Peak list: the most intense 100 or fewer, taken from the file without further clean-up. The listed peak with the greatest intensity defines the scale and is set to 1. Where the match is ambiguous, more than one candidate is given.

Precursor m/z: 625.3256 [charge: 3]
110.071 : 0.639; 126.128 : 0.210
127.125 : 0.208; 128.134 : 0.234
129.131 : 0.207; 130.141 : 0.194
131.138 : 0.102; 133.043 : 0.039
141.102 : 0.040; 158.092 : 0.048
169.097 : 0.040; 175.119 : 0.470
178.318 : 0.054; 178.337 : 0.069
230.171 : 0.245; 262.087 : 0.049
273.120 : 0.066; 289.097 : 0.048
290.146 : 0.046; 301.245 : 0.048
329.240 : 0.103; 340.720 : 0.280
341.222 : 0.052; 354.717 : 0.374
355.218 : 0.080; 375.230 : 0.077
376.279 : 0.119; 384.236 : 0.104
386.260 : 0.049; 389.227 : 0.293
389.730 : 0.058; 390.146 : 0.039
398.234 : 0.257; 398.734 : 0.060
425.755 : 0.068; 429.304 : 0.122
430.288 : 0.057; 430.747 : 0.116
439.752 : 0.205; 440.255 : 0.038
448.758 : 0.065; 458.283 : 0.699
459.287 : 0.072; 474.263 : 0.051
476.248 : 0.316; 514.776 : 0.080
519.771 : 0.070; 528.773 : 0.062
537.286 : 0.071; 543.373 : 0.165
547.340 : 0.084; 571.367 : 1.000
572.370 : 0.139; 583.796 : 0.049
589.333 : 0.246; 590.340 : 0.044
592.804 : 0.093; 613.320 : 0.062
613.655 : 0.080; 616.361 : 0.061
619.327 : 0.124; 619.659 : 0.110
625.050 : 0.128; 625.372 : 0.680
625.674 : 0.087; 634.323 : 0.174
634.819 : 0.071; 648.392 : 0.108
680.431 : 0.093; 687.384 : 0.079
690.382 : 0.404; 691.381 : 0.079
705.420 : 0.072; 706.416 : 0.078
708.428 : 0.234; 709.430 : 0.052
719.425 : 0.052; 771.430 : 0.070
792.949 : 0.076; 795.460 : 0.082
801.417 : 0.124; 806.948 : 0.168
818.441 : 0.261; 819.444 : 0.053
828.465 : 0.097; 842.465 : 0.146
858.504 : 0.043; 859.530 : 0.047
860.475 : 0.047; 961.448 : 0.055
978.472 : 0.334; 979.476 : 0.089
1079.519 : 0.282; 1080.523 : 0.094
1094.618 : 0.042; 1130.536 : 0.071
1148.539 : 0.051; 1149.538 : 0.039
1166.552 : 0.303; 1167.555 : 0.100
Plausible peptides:
1) (tmt)-VELHSTC(cam)QTISVDR (confidence 99%)
Mods: a TMT 6/10/11-plex tag on the N-terminus and carbamidomethylation on C7 | Precursor mass error: -0.9 ppm | Intensity explained: 74% | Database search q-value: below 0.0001 | Protein: Transcription elongation factor SPT5 (SUPT5H, O00267) | Protein positions: 734-747 | Observed mass: 1872.955 Da
Peaks accounted for:
* 571.367 = b3
* 458.283 = b2
* 110.071 = immonium H
* 175.119 = y1
* 690.382 = y6
* 354.717 = b4^2+
* 978.472 = y8
* 476.248 = y4
* 1166.552 = y10
* 389.227 = b5-18^2+
* 1079.519 = y9
* 818.441 = y7
* 398.234 = b5^2+
* 589.333 = y5
* 230.171 = tag ion
* 128.134 = reporter ion
* 708.428 = b4
* 126.128 = reporter ion
* 127.125 = reporter ion
* 129.131 = reporter ion
* 439.752 = b6-18^2+
* 130.141 = reporter ion
* 634.323 = b9-18^2+
* 543.373 = a3
* 572.370 = b3 isotope
* 801.417 = y7-17
* 619.327 = prec-18^3+
* 619.659 = prec-18^3+ isotope
* 329.240 = b1
* 131.138 = reporter ion
* 1167.555 = y10 isotope
* 1080.523 = y9 isotope
* 680.431 = a4
* 592.804 = b8^2+
* 979.476 = y8 isotope
* 795.460 = b5
* 355.218 = b4^2+ isotope
* 691.381 = y6 isotope
* 459.287 = b2 isotope
* 634.819 = b9-18^2+ isotope
* 519.771 = b7-18^2+
* 273.120 = y2-17
* 448.758 = b6^2+
* 528.773 = b7^2+
* 398.734 = b5^2+ isotope
* 389.730 = b5-18^2+ isotope
* 430.288 = a2
* 961.448 = y8-17
* 819.444 = y7 isotope
* 709.430 = b4 isotope
* 1148.539 = y10-18
* 583.796 = b8-18^2+
* 262.087 = internal TC(cam)
* 158.092 = y1-17
* 289.097 = internal C(cam)Q
* 301.245 = a1
* 290.146 = y2
* 590.340 = y5 isotope
* 1149.538 = y10-18 isotope
* 133.043 = immonium C(cam)
* 390.146 = internal TC(cam)Q
* 440.255 = b6-18^2+ isotope

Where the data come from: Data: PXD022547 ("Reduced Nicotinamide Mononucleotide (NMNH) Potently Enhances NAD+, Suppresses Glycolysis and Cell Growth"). Sample from Homo sapiens. Sample details: material: cultured cells. The peptides result from digestion with trypsin. Fragmentation was carried out by HCD, with Orbitrap Fusion Lumos as the instrument.